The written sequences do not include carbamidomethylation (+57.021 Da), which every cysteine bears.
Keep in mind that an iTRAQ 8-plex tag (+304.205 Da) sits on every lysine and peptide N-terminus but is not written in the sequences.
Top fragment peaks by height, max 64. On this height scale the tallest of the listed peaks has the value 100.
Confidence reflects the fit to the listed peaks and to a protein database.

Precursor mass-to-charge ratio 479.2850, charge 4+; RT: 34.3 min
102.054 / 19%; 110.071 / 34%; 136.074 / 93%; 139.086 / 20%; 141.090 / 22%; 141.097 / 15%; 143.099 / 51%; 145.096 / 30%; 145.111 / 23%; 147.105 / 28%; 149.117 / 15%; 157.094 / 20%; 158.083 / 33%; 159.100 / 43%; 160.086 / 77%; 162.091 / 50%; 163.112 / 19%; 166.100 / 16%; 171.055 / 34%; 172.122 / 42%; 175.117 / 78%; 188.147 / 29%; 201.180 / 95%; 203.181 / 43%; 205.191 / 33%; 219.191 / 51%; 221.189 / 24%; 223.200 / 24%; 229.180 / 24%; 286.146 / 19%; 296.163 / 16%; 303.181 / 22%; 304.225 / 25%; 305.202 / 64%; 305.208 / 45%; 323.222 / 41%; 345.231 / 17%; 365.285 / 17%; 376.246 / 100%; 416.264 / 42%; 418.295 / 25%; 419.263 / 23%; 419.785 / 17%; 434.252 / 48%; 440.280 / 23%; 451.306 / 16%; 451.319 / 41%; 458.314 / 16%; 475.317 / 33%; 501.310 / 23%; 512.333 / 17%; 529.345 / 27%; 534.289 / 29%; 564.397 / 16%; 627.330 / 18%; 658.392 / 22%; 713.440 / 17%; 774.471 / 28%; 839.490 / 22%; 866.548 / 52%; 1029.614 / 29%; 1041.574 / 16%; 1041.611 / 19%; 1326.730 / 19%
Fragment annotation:
y1	175.117
y3	345.231
y4	416.264
y5	529.345
y6	658.392
b1	434.252
b2	866.548
b3	1029.614
E immonium	102.054
Y immonium	136.074
Best hit: EKYVQELAAVR
How sure: 99%
Chemical formula: C72[13C]14H144N22[15N]2O24
Cleavages seen: 8 of 10
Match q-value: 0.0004
Source protein: Nuclear mitotic apparatus protein 1 (Numa1, E9Q7G0)
Residues: 1470-1480
Protein's organism: Mus musculus
Measured neutral mass: 1913.111 Da
Residues the ladder does not order: V4-Q5, A9-V10

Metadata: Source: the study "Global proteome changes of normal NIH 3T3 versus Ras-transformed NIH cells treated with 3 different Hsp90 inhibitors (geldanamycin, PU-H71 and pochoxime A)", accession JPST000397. The biological material was derived from Mus musculus. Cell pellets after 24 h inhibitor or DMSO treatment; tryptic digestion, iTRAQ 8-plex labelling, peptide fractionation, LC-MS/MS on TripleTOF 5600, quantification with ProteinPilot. Protein digestion was performed with trypsin. Instrument for these spectra: TripleTOF 5600.